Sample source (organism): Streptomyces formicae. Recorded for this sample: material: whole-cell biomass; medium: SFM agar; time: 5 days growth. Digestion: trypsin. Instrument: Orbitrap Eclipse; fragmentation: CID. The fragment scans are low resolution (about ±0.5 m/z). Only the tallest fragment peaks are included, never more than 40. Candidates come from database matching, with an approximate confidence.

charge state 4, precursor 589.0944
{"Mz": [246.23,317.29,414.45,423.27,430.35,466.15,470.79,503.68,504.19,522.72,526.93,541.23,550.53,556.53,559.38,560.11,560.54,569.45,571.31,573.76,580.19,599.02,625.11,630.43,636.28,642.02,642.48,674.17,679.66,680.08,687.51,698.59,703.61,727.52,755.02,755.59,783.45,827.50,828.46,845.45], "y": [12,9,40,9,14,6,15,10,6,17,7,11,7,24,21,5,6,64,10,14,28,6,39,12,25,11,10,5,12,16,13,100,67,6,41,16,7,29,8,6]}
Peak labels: {"y2": 246.23, "y3": 317.29, "y4": 430.35, "y5": 559.38, "y6": 630.43, "y7": 687.51, "y9": 845.45, "y9^2": 423.27, "y17^3": 580.19, "b7^2": 526.93, "b9^2": 625.11, "b10^2": 698.59, "b11^2": 755.02, "b12^2": 783.45, "y9-H2O": 827.50, "y10-H2O^2": 470.79}
First choice: (+304.21)-LVVVHEAPVFLGTGAEIAAR
Posterior probability: 99%
Monoisotopic mass: 2352.3490 Da | Explained intensity: 47% | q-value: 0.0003 | Protein match: Pyruvate dehydrogenase E1 component beta subunit (KY5_4134, A0A291QC07) | Neutral mass: 2352.348 Da | Order not fixed by the main ion series: L1-V3, V4-A7, P8-V9, A19-R20